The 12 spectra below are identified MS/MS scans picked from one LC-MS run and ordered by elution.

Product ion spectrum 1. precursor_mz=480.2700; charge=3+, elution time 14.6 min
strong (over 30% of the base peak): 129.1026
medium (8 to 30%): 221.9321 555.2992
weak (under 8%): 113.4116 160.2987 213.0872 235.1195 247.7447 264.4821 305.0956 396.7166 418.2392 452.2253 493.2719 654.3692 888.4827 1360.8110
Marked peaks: y4 418.24, y5 555.30, y6 654.37, y8 888.48, y9^2 493.27
Candidate peptides:
1. LKPDPPHVHTAAR (confidence 90%)
Intensity explained: 16%
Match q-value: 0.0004
Source protein: Pyruvate decarboxylase (SMACR_03633, A0A8S9A2M8)

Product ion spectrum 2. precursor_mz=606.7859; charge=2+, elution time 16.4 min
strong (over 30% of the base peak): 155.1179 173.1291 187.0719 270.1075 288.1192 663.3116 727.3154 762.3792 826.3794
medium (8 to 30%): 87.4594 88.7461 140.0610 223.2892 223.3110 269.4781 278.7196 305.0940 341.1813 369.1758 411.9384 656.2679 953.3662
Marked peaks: y6 656.27, y7 727.32, y8 826.38, b2 187.07, b3 288.12, y7-CH4SO 663.31, y8-CH4SO 762.38, b3-H2O 270.11, b4-H2O 369.18
Candidate peptides:
1. GETVVAM(ox)ASM(ox)GK (confidence 90%)
Intensity explained: 62%
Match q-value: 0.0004
Source protein: Rieske domain-containing protein (SMACR_09295, A0A8S9A1D5)

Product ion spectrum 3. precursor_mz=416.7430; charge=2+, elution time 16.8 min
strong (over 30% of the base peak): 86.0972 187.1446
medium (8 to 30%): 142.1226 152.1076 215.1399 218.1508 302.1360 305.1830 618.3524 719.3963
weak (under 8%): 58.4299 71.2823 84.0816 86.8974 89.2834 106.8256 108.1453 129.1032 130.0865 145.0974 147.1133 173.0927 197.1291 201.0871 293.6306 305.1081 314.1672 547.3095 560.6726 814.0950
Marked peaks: y1 147.11, y2 218.15, y3 305.18, y5 547.31, y6 618.35, y7 719.40, b2 215.14, y1-H2O 129.10, y1-NH3 130.09, b2-H2O 197.13, a2 187.14, int TA-CO 145.10, int TA 173.09, int AE 201.09, int TAE 302.14, imm. K-NH3 84.08, imm. L/I 86.10
Candidate peptides:
1. LTAEISAK (confidence 99%)
Intensity explained: 81%
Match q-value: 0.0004
Source protein: Pyruvate decarboxylase (SMACR_03488, A0A8S8ZJ11)

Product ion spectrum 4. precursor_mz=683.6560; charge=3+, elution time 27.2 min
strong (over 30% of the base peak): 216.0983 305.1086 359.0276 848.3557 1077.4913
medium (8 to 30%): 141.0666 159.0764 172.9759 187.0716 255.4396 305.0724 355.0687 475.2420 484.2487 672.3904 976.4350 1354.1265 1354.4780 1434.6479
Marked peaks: y3 475.24, y6 848.36, y8 1077.49, b2 187.07, a2 159.08
Candidate peptides:
1. GESQTNIEITKEEDWNR (confidence 90%)
Intensity explained: 34%
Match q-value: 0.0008
Source protein: T-complex protein 1 subunit gamma (SMACR_02519, A0A8S8ZL63)

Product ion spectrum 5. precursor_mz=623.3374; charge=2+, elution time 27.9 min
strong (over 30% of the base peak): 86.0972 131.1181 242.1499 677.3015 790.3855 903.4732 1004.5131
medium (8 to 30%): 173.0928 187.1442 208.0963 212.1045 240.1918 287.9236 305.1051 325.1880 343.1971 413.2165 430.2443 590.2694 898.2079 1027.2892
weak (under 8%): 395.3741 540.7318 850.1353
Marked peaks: y4 430.24, y5 590.27, y6 677.30, y7 790.39, y8 903.47, y9 1004.51, b2 242.15, b3 343.20, y4-NH3 413.22, b3-H2O 325.19, imm. L/I 86.10
Candidate peptides:
1. IQTILSC(cam)PTGR (confidence 99%)
Intensity explained: 73%
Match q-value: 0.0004
Source protein: 4'-phosphopantetheinyl transferase domain-containing protein (SMACR_00760, A0A8S8ZZY8)

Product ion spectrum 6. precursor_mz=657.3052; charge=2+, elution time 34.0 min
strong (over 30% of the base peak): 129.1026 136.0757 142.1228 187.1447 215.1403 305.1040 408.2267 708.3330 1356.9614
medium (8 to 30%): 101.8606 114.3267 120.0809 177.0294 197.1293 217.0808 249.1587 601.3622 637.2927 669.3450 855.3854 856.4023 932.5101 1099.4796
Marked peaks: y3 408.23, y5 637.29, y6 708.33, y7 855.39, y9 1099.48, b2 215.14, y1-H2O 129.10, b2-H2O 197.13, a2 187.14, int TD 217.08, imm. F 120.08
Candidate peptides:
1. LTDEFANDFNK (confidence 99%)
Intensity explained: 51%
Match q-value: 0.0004
Source protein: Heat shock protein 60 (SMACR_02337, A0A8S8ZTK5)

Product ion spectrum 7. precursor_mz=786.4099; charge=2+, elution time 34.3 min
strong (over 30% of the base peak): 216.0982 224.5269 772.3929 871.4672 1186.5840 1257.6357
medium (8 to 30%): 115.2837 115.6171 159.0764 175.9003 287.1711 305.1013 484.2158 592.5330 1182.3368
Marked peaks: y8 772.39, y9 871.47, y12 1186.58, y13 1257.64, b2 159.08, b3 216.10
Candidate peptides:
1. SAGVADTVVGGPELGSR (confidence 90%)
Intensity explained: 65%
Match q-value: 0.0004
Source protein: Large ribosomal subunit protein mL38 (SMACR_07044, A0A8S8ZZZ6)

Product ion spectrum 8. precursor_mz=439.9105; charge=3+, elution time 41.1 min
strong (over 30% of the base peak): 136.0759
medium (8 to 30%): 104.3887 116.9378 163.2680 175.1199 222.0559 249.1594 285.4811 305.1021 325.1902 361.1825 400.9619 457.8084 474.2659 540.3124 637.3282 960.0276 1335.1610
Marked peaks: y1 175.12, y3 361.18, y4 474.27, y5 637.33, b4 325.19, imm. Y 136.08
Candidate peptides:
1. VPGASGVLYLEGR (confidence 90%)
Intensity explained: 48%
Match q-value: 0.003
Source protein: Xaa-Pro aminopeptidase (SMACR_04549, A0A8S8ZHE1)

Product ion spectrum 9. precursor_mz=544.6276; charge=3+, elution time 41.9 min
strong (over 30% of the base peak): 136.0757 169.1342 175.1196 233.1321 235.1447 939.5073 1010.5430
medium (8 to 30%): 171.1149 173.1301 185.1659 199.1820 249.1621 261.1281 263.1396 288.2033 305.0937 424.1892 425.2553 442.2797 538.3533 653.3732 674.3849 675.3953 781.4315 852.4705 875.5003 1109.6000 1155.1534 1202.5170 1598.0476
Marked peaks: y1 175.12, y2 288.20, y3 425.26, y4 538.35, y5 653.37, y6 781.43, y7 852.47, y8 939.51, y9 1010.54, y10 1109.60, b2 261.13, b3 424.19, a2 233.13, int VA 171.11, int YV-CO 235.14, int YV 263.14, imm. Y 136.08
Candidate peptides:
1. M(ox)IYVVASAQDLHLR (confidence 99%)
Intensity explained: 66%
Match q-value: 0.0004
Source protein: arginine--tRNA ligase (SMACR_08028, A0A8S8ZRE2)

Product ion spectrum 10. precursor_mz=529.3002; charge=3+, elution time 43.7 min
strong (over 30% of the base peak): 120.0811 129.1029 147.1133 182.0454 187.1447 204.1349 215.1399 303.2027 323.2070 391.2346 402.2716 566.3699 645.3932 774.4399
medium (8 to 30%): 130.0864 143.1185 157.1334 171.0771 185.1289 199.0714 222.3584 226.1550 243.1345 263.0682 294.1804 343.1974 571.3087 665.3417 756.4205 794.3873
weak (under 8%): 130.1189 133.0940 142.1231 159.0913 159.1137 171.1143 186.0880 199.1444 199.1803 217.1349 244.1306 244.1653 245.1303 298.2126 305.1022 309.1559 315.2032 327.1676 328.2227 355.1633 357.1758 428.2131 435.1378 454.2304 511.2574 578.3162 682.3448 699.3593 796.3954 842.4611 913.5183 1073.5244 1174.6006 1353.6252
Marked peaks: y1 147.11, y2 204.13, y3 303.20, y4 402.27, y7 645.39, y8 774.44, b2 215.14, b3 328.22, b5 571.31, b7 699.36, y1-H2O 129.10, y1-NH3 130.09, y8-H2O 756.42, b7-NH3 682.34, a2 187.14, int GSV 244.13, int VVV 298.21, int GSVV 343.20, int IEN 357.18, int IENA 428.21
Candidate peptides:
1. TIIENAGLEGSVVVGK (confidence 99%)
Intensity explained: 46%
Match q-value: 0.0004
Source protein: Heat shock protein 60 (SMACR_02337, A0A8S8ZTK5)

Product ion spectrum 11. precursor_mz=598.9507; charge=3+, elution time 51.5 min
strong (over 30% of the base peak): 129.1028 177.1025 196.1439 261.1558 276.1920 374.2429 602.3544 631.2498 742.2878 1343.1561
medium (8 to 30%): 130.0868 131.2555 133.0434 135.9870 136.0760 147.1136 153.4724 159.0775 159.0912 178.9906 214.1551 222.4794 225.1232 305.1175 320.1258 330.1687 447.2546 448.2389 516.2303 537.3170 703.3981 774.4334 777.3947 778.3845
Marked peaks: y1 147.11, y2 261.16, y3 374.24, y5 602.35, y6 703.40, y7 774.43, b5 631.25, y1-H2O 129.10, y1-NH3 130.09, b2-NH3 225.12, b7-NH3 742.29, a2 214.16, int GFD 320.13, int TDI 330.17, imm. C(cam) 133.04
Candidate peptides:
1. QLC(cam)DNAGFDATDILNK (confidence 90%)
Intensity explained: 50%
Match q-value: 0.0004
Source protein: T-complex protein 1 subunit eta (SMACR_06061, A0A8S8ZLD2)

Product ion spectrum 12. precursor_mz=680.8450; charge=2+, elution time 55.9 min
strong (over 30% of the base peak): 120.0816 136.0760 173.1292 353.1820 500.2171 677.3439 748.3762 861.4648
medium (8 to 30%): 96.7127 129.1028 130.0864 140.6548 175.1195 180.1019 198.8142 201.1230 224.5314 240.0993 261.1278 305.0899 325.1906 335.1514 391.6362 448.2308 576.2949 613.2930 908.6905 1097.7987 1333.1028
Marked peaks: y1 175.12, y2 335.15, y3 448.23, y4 576.29, y5 677.34, y6 748.38, y7 861.46, b2 240.10, b3 353.18, b4 500.22, b5 613.29, a3 325.19, int LM(ox) 261.13
Candidate peptides:
1. (pyro)-QQLM(ox)LATQLC(cam)R (confidence 90%)
Intensity explained: 63%
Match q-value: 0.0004
Source protein: T-complex protein 1 subunit epsilon (SMACR_06155, A0A8S8ZFU0)

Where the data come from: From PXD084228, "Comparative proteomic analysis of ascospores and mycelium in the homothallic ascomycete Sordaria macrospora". The specimen is from Sordaria macrospora. Experimental condition: genotype: wild type; medium: SWG medium. The protein sample was treated with trypsin for digestion. Instrument used: Q Exactive HF. Fragmentation used: HCD.